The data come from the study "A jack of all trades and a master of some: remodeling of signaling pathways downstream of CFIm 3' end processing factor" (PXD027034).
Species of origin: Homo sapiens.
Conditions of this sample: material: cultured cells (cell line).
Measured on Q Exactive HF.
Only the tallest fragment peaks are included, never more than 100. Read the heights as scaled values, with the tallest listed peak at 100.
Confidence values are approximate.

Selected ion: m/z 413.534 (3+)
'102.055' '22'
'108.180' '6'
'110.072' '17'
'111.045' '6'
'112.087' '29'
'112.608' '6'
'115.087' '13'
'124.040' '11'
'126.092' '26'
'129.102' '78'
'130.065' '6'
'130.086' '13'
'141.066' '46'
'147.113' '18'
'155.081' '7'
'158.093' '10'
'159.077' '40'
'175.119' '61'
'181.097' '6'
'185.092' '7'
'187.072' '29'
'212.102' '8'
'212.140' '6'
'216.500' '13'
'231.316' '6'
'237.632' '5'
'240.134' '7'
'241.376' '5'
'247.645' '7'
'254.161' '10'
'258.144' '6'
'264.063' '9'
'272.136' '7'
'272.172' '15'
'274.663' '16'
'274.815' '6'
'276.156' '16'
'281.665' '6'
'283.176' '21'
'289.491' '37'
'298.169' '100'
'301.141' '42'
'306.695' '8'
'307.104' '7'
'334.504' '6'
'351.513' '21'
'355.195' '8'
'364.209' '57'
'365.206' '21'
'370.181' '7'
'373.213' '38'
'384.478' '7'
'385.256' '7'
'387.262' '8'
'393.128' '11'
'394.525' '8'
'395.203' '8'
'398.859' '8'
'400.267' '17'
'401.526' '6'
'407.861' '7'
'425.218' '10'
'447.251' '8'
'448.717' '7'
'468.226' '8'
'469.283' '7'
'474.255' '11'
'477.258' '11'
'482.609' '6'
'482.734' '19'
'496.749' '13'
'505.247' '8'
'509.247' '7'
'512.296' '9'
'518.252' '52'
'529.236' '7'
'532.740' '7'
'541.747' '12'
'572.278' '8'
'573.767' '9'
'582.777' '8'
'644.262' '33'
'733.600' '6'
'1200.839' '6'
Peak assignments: no assignments
ID: unknown